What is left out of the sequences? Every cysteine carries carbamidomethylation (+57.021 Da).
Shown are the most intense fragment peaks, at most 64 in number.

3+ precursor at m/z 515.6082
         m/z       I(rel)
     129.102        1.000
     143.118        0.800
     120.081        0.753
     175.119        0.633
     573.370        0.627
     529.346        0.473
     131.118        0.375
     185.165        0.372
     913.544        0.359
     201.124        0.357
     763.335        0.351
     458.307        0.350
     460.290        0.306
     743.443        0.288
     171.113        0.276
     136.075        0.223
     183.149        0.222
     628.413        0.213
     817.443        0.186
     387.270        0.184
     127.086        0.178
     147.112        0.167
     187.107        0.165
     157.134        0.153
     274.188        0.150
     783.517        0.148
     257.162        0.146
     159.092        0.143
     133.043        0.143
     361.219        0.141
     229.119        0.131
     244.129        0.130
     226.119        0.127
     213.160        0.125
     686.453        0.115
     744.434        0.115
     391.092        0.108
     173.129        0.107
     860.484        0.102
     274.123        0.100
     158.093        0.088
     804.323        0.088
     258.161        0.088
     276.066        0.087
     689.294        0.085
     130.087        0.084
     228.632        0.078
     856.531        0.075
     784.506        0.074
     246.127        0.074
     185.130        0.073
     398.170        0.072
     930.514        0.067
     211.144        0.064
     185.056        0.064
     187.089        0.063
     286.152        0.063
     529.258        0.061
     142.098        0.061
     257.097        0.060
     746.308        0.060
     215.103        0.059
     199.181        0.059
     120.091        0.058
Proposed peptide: ICDDKGIDVAAIVR 0.99
Formula: C65H113N19O22S
Precursor mass error: -0.0 ppm
Cleavages seen: 10 of 13
Observed mass: 1543.803 Da
Labelled peaks: 175.119 is y1 +R, 274.188 is y2 +V, 387.270 is y3 +I, 458.307 is y4 +A, 529.346 is y5 +A, 628.413 is y6 +V, 743.443 is y7 +D, 856.531 is y8 +I, 913.544 is y9 +G, 274.123 is b2 +IC, 689.294 is b6, 158.093 is y1-NH3, 257.162 is y2-NH3, 246.127 is a2, 391.092 is int CDD, 133.043 is imm C(cam)

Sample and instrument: Enzyme used for proteolysis: trypsin. Instrument and fragmentation method: Q Exactive HF, HCD.